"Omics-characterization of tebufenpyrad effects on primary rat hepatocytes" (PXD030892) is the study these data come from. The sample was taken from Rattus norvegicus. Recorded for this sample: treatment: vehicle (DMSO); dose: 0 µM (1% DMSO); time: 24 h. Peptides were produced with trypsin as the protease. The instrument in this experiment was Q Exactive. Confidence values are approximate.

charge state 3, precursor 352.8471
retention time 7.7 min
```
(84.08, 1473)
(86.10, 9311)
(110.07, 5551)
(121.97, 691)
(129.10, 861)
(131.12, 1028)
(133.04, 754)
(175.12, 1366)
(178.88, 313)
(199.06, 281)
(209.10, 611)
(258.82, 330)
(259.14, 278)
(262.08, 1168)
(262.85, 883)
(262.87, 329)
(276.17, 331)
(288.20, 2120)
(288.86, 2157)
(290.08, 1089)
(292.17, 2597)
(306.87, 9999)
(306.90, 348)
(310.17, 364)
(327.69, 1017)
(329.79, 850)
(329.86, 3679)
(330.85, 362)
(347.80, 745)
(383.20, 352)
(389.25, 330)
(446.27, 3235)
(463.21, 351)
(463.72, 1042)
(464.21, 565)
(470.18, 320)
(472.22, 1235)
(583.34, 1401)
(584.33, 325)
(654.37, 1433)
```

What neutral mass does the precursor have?
1055.519 Da. Working: subtract the proton mass 1.00728 from the m/z, then multiply by 3.

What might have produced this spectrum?
1. LC(+57.02)EAHGITR: very strong, 99%

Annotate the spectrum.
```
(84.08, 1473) ?
(86.10, 9311) imm L/I
(110.07, 5551) imm H
(121.97, 691) ?
(129.10, 861) ?
(131.12, 1028) ?
(133.04, 754) imm C(cam)
(175.12, 1366) y1+
(178.88, 313) ?
(199.06, 281) ?
(209.10, 611) internal AH
(258.82, 330) ?
(259.14, 278) y2-NH3+
(262.08, 1168) internal C(+57.02)E-CO
(262.85, 883) ?
(262.87, 329) ?
(276.17, 331) y2+
(288.20, 2120) ?
(288.86, 2157) ?
(290.08, 1089) internal C(+57.02)E
(292.17, 2597) y5++
(306.87, 9999) ?
(306.90, 348) ?
(310.17, 364) ?
(327.69, 1017) y6++
(329.79, 850) ?
(329.86, 3679) ?
(330.85, 362) ?
(347.80, 745) ?
(383.20, 352) y7-H2O++
(389.25, 330) y3+
(446.27, 3235) y4+
(463.21, 351) y8-H2O++
(463.72, 1042) y8-NH3++
(464.21, 565) ?
(470.18, 320) ?
(472.22, 1235) y8++
(583.34, 1401) y5+
(584.33, 325) ?
(654.37, 1433) y6+
```

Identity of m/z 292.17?
Peak m/z 292.17 -> y5++: the last 5 residues (HGITR), charge 2+.